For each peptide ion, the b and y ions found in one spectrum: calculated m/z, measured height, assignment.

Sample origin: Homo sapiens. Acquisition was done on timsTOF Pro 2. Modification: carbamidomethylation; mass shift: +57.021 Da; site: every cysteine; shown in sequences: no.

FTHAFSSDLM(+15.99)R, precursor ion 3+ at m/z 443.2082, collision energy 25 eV
319.152	43	y5++
322.154	37	y2
362.668	34	y6++
386.182	42	b3
435.238	100	y3
457.219	59	b4
540.251	31	y9++
550.265	38	y4
590.774	34	y10++
604.288	30	b5
637.297	32	y5
691.320	34	b6
724.329	57	y6
871.398	6	y7
893.379	27	b8
942.435	41	y8

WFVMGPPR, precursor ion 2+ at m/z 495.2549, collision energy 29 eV
272.172	13	y2
334.155	30	b2
369.224	15	y3
426.246	42	y4
433.223	22	b3
557.286	55	y5
621.285	3	b5
656.355	100	y6
803.423	62	y7

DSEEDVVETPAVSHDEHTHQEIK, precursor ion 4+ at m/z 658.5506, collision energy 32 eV
260.197	38	y2
332.109	54	b3
389.239	66	y3
461.151	53	b4
517.298	45	y4
568.770	59	y9++
576.178	89	b5
637.300	69	y10++
675.247	46	b6
680.816	66	y11++
730.350	58	y12++
755.405	25	y6
765.868	89	y13++
814.395	100	y14++
864.919	69	y15++
903.358	47	b8
929.440	34	y16++
978.974	60	y17++
1004.405	26	b9
1086.022	29	y19++
1101.458	12	b10
1136.533	31	y9

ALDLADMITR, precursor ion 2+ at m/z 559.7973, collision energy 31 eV
276.167	28	y2
300.155	100	b3
389.251	17	y3
413.239	22	b4
484.277	11	b5
520.291	66	y4
599.304	13	b6
635.318	59	y5
706.355	96	y6
730.344	5	b7
819.439	46	y7
934.466	74	y8
1047.550	5	y9

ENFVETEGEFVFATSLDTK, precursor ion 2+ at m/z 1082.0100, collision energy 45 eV
391.161	100	b3
476.271	71	y4
490.230	52	b4
563.304	39	y5
619.272	34	b5
664.351	74	y6
720.320	84	b6
735.388	39	y7
849.362	42	b7
882.457	61	y8
906.384	87	b8
981.525	16	y9
1314.658	77	y12